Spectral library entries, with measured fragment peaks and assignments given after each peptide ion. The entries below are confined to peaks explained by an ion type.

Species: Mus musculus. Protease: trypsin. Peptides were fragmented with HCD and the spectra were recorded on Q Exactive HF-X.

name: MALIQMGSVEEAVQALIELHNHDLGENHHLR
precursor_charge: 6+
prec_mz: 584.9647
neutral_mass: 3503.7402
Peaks
Mz 241.082 Int 19.41 = internal-EE-H2O
Mz 243.133 Int 19.31 = internal-IE
Mz 252.108 Int 15.27 = internal-HN
Mz 259.092 Int 31.89 = internal-EE
Mz 288.201 Int 25.93 = y2+
Mz 299.172 Int 22.40 = internal-AVQ
Mz 312.118 Int 22.99 = internal-EEA-H2O
Mz 313.188 Int 16.48 = internal-QAL
Mz 316.169 Int 100.00 = b3+
Mz 330.128 Int 21.46 = internal-EEA
Mz 401.256 Int 25.53 = a4+
Mz 425.261 Int 39.87 = y3+
Mz 429.252 Int 44.23 = b4+
Mz 488.258 Int 32.21 = y8++
Mz 557.316 Int 55.33 = b5+
Mz 574.278 Int 27.85 = y14+++
Mz 611.975 Int 49.30 = y15+++
Mz 649.668 Int 34.07 = y16+++
Mz 673.348 Int 39.52 = y17+++
Mz 739.852 Int 52.78 = y12++
Mz 796.396 Int 49.21 = y13++
Mz 851.915 Int 19.83 = y14-H2O++
Mz 852.411 Int 31.82 = y14-NH3++
Mz 860.916 Int 62.43 = y14++
Mz 862.427 Int 54.82 = y7+
Mz 917.461 Int 63.40 = y15++
Mz 974.005 Int 45.64 = y16++
Mz 975.505 Int 53.39 = y8+
Mz 1009.518 Int 53.71 = y17++
Mz 1065.028 Int 29.15 = y18-NH3++
Mz 1073.549 Int 24.37 = y18++
Mz 1227.599 Int 28.48 = y10+
Mz 1341.635 Int 12.30 = y11+
Mz 1342.639 Int 15.63 = b13-NH3+
How sure: confident

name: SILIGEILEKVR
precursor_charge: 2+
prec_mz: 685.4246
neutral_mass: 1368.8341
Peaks
Mz 102.055 Int 35.33 = imm. E
Mz 173.129 Int 90.97 = a2+
Mz 175.119 Int 26.86 = y1+
Mz 201.123 Int 100.00 = b2+
Mz 314.207 Int 44.36 = b3+
Mz 528.825 Int 14.12 = y9++
Mz 531.328 Int 21.26 = y4+
Mz 585.365 Int 16.22 = y10++
Mz 644.409 Int 22.53 = y5+
Mz 943.557 Int 65.38 = y8+
Mz 1056.641 Int 23.38 = y9+
Mz 1169.729 Int 12.52 = y10+
How sure: confident

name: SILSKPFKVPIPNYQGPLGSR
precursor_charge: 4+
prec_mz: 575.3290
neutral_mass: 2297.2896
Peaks
Mz 173.129 Int 85.68 = a2+
Mz 175.119 Int 17.90 = y1+
Mz 201.124 Int 36.46 = b2+
Mz 265.158 Int 15.55 = y5++
Mz 319.173 Int 26.10 = y3+
Mz 375.165 Int 10.51 = internal-PNY
Mz 432.257 Int 22.60 = y4+
Mz 529.310 Int 33.86 = y5+
Mz 586.330 Int 100.00 = y6+
Mz 682.431 Int 5.74 = internal-PFKVPI
Mz 697.357 Int 11.74 = y7-NH3+
Mz 711.429 Int 8.86 = b13++
Mz 714.389 Int 18.40 = y7+
Mz 877.454 Int 8.71 = y8+
Mz 1000.622 Int 6.56 = b9+
Mz 1210.757 Int 6.69 = b11+
How sure: confident

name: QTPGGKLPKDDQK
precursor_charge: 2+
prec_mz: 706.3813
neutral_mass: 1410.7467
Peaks
Mz 129.103 Int 59.66 = y1-H2O+
Mz 130.087 Int 12.59 = y1-NH3+
Mz 147.112 Int 21.27 = y1+
Mz 202.119 Int 36.05 = a2+
Mz 212.103 Int 48.13 = b2-H2O+
Mz 230.114 Int 48.18 = b2+
Mz 257.162 Int 18.47 = y2-H2O+
Mz 258.145 Int 32.28 = y2-NH3+
Mz 275.172 Int 38.22 = y2+
Mz 340.199 Int 36.60 = internal-PGGK
Mz 390.199 Int 22.29 = y3+
Mz 453.282 Int 19.96 = internal-PGGKL
Mz 591.828 Int 100.00 = y11++
Mz 697.371 Int 43.53 = precursor-H2O++
Mz 697.871 Int 95.91 = precursor-NH3++
Mz 730.374 Int 77.33 = y6+
Mz 843.450 Int 24.63 = y7+
Mz 1085.593 Int 10.58 = y10+
Mz 1120.559 Int 13.95 = b11-NH3+
Mz 1182.647 Int 88.12 = y11+
How sure: confident

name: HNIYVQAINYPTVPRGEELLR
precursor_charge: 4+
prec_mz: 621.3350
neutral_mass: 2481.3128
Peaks
Mz 175.119 Int 52.02 = y1+
Mz 365.193 Int 17.08 = b3+
Mz 461.248 Int 30.62 = b8-H2O++
Mz 485.279 Int 20.44 = y8++
Mz 528.255 Int 38.22 = b4+
Mz 585.340 Int 19.46 = y10++
Mz 633.862 Int 100.00 = y11++
Mz 755.387 Int 40.66 = b6+
Mz 772.416 Int 97.49 = y13++
Mz 826.423 Int 47.22 = b7+
Mz 952.524 Int 16.99 = y8-NH3+
How sure: confident